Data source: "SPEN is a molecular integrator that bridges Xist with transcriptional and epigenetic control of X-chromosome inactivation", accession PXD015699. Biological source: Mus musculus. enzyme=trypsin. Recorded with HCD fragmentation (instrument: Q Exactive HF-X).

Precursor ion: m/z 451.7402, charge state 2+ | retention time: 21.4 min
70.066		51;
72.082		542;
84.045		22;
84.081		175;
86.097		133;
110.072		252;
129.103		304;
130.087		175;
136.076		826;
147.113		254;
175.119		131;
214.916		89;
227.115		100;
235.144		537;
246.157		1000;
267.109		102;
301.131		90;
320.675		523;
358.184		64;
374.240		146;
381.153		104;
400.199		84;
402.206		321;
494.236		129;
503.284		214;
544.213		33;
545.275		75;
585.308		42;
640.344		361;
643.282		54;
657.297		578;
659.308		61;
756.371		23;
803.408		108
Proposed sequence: VYHENIK (near certain)
Mods: none
Calculated monoisotopic mass: 901.4658 Da
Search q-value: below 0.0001
Organism: Mus musculus
Order not shown by the fragments: none
Fragment ions: 72.082 [imm. V], 84.045 [imm. E-H2O], 84.081 [imm. K-NH3], 86.097 [imm. L/I], 110.072 [imm. H], 129.103 [y1-H2O], 130.087 [y1-NH3], 136.076 [imm. Y], 147.113 [y1], 235.144 [a2], 267.109 [internal HE], 301.131 [internal YH], 320.675 [y5^2+], 374.240 [y3], 381.153 [internal HEN], 400.199 [b3], 402.206 [y6^2+], 494.236 [internal HENI], 503.284 [y4], 544.213 [internal YHEN], 640.344 [y5], 643.282 [b5], 756.371 [b6], 803.408 [y6]